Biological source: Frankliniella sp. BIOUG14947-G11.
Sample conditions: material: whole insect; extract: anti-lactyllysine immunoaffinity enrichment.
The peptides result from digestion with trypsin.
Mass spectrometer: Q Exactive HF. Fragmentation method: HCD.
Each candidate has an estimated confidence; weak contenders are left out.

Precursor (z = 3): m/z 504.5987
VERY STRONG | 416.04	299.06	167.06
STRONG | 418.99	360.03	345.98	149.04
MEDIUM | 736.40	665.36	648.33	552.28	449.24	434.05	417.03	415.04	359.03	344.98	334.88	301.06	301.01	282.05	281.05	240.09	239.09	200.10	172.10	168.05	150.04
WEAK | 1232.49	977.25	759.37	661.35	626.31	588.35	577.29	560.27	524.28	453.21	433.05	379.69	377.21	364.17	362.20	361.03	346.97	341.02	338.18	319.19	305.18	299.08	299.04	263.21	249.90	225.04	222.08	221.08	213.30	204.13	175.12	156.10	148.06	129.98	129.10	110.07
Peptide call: K[Lactyl]HDVIAQAQSGTGK
P(correct): 0.40
Precursor neutral mass: 1510.774 Da
Marked peaks: {"Imm-H": 110.07, "y(1)-H2O": 129.10, "y(2)": 204.13, "y(3)": 305.18, "b(2)": 338.18, "y(4)": 362.20, "y(8)-H2O²⁺": 379.69, "y(5)": 449.24, "b(3)": 453.21, "a(4)": 524.28, "b(4)": 552.28, "y(6)-NH3": 560.27, "y(6)": 577.29, "y(7)": 648.33, "b(5)": 665.36, "b(6)": 736.40, "y(8)-NH3": 759.37}